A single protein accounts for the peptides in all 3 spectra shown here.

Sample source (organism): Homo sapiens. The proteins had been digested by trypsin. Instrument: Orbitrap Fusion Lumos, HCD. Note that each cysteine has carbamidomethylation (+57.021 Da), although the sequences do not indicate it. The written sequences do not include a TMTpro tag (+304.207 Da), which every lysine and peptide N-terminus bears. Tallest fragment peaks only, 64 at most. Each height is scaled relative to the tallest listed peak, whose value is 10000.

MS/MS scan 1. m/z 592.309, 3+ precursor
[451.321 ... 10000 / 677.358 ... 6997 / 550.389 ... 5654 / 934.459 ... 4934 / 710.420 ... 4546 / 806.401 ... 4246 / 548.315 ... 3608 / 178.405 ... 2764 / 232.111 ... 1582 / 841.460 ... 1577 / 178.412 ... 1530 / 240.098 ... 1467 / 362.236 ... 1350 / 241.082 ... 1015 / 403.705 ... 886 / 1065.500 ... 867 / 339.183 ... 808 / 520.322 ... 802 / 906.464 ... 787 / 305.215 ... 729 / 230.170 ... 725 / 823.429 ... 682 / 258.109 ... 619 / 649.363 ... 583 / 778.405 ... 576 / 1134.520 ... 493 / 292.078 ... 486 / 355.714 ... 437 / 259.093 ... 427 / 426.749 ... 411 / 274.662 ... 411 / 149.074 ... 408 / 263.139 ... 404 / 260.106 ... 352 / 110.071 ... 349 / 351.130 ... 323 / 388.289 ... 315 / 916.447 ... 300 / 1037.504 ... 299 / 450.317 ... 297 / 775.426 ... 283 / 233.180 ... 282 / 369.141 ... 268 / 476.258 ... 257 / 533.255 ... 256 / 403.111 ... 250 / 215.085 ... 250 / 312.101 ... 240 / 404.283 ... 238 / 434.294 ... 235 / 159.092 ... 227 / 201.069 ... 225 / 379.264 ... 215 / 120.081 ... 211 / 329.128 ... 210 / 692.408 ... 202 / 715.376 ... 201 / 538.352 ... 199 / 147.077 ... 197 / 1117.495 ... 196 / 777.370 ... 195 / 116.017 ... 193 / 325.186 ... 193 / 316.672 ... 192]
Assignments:
451.32 → y1+ +K
550.39 → y2+ +V
710.42 → y3+ +C
355.71 → y3++
841.46 → y4+ +M
362.24 → b1+ +G
548.32 → b2+ +W
677.36 → b3+ +E
806.40 → b4+ +E
934.46 → b5+ +Q
1065.50 → b6+ +M
434.29 → y1-NH3+
692.41 → y3-H2O+
916.45 → b5-H2O+
520.32 → a2+
649.36 → a3+
778.41 → a4+
906.46 → a5+
1037.50 → a6+
232.11 → internal QM-CO
240.10 → internal EQ-H2O
241.08 → internal EE-H2O
258.11 → internal EQ
259.09 → internal EE
260.11 → internal QM
292.08 → internal MC
159.09 → imm(W)
305.22 → whole tag
Call: GWEEQMCVK
Confidence: 99%

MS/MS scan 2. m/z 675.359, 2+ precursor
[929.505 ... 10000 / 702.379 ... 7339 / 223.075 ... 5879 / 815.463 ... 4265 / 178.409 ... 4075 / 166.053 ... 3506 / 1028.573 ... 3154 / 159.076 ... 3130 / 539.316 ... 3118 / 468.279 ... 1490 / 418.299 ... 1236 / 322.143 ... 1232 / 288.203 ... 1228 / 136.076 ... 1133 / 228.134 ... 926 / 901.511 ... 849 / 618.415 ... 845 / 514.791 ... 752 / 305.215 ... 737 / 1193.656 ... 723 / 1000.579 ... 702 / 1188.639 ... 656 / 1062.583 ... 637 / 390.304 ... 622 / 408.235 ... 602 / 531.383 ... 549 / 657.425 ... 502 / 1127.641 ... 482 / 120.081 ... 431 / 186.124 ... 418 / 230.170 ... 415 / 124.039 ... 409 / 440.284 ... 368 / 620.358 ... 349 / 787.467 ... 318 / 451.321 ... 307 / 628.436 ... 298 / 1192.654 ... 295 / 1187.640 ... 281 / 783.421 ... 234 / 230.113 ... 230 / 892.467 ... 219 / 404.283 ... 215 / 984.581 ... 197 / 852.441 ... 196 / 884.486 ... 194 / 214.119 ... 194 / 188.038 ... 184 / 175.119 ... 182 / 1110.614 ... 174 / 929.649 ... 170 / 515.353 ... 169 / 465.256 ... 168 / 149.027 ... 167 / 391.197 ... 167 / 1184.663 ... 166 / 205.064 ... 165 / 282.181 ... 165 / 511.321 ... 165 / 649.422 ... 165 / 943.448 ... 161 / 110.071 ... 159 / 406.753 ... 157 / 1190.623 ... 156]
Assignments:
166.05 → y1+ +M[Oxidation]
223.08 → y2+ +G
322.14 → y3+ +V
468.28 → b1+ +Y
539.32 → b2+ +A
702.38 → b3+ +Y
815.46 → b4+ +L
929.51 → b5+ +N
1028.57 → b6+ +V
1127.64 → b7+ +V
1184.66 → b8+ +G
159.08 → y2-CH4SO+
205.06 → y2-H2O+
1110.61 → b7-NH3+
440.28 → a1+
511.32 → a2+
787.47 → a4+
901.51 → a5+
1000.58 → a6+
186.12 → internal NV-CO
214.12 → internal NV
228.13 → internal LN
391.20 → internal YLN
136.08 → imm(Y)
305.22 → whole tag
Call: YAYLNVVGM[Oxidation]
Confidence: 99%

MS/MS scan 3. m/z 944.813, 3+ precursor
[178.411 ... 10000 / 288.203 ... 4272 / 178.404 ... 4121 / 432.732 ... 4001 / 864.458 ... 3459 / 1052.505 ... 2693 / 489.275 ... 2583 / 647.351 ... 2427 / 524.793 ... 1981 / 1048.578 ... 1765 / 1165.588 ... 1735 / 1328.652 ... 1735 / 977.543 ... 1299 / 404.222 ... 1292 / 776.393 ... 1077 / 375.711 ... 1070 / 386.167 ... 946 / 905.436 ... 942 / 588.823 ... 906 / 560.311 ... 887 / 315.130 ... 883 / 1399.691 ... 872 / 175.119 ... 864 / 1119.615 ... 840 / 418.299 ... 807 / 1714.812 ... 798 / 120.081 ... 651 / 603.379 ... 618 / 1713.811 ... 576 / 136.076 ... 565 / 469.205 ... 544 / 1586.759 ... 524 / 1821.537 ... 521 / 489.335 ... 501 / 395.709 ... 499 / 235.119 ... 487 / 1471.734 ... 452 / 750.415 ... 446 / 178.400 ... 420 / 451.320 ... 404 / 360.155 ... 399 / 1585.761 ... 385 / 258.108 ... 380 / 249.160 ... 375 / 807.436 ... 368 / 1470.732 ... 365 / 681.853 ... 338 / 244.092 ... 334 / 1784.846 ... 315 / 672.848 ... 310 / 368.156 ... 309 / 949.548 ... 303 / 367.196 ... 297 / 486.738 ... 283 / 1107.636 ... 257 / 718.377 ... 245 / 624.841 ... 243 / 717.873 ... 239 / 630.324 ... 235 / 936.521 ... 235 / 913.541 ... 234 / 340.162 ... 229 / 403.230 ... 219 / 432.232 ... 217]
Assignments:
175.12 → y1+ +R
288.20 → y2+ +I
403.23 → y3+ +D
647.35 → y5+ +PF
776.39 → y6+ +E
905.44 → y7+ +E
1052.51 → y8+ +F
1165.59 → y9+ +I
1328.65 → y10+ +Y
1399.69 → y11+ +A
1470.73 → y12+ +A
1585.76 → y13+ +D
1713.81 → y15+ +GA
1784.85 → y16+ +A
418.30 → b1+ +L
489.34 → b2+ +A
603.38 → b3+ +N
750.42 → b4+ +M[Oxidation]
807.44 → b5+ +G
864.46 → b6+ +G
977.54 → b7+ +L
1048.58 → b8+ +A
1119.62 → b9+ +A
630.32 → y5-NH3+
913.54 → b7-CH4SO+
949.55 → a7+
244.09 → internal GAD
258.11 → internal ADA
315.13 → internal AGAD
360.16 → internal PFD
120.08 → imm(F)
136.08 → imm(Y)
1471.73 → y12+ iso1
1586.76 → y13+ iso1
1714.81 → y15+ iso1
Call: LANM[Oxidation]GGLAAGADAAYIFEEPFDIR
Confidence: 99%

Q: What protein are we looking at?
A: ATP-dependent 6-phosphofructokinase, platelet type (PFKP, Q01813).

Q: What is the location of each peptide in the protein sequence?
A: YAYLNVVGM (162-170), GWEEQMCVK (247-255), LANMGGLAAGADAAYIFEEPFDIR (590-613).

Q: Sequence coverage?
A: The protein has 784 residues and they cover 42 of them (5%).